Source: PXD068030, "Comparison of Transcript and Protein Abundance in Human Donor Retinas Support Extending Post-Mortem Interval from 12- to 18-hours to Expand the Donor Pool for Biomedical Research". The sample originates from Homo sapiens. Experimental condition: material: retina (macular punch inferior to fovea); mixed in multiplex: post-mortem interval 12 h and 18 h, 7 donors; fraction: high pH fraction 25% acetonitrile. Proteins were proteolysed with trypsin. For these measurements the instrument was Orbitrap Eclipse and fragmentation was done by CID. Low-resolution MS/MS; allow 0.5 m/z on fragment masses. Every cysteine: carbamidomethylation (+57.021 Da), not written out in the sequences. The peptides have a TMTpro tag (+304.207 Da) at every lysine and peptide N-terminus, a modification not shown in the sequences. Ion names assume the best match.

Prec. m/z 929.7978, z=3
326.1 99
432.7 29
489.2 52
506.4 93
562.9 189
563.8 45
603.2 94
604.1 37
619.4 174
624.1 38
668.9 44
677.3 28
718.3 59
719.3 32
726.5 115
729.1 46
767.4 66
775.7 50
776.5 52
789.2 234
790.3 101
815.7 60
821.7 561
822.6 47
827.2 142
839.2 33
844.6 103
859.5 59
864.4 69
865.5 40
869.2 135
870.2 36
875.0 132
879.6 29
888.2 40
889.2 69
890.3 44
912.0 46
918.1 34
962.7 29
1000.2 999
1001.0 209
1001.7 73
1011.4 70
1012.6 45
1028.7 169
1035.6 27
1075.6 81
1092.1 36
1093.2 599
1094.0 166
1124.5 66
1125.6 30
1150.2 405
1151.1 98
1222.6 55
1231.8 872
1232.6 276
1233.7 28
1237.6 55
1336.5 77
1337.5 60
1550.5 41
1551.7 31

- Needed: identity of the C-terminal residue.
  F, that is, phenylalanine.

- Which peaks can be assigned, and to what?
    326.1 y2 +CF
  489.2 y3 +Y
  603.2 y4 +N
  789.2 y6 +GE
  1336.5 y8 +DK
  1550.5 y10 +DV
  889.2 y12(2+) +LI
  962.7 y13(2+) +F
  864.4 b5
  1011.4 b6 +F
  506.4 b6(2+)
  1124.5 b7 +L
  562.9 b7(2+)
  1237.6 b8 +I
  619.4 b8(2+)
  726.5 b10(2+) +DV
  1000.2 b12(2+) +DK
  1028.7 b13(2+) +G
  1093.2 b14(2+) +E
  1150.2 b15(2+) +N
  1231.8 b16(2+) +Y
  1222.6 b16-H2O(2+)
  604.1 y4+i
  790.3 y6+i
  865.5 b5+i
  1012.6 b6+i
  1125.6 b7+i
  1337.5 y8+i
  1551.7 y10+i

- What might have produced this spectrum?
  TNTNEFLIDVDKGENYCF
Match probability: 0.99
Alternatives: none

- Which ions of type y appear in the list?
  y2, y3, y4, y6, y8, y10, y12 and y13.

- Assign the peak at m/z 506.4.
  That's b6(2+) at m/z 506.4, in other words the first 6 residues (TNTNEF), charge 2+.

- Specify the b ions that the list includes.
  b5, b6, b7, b8, b10, b12, b13, b14, b15 and b16.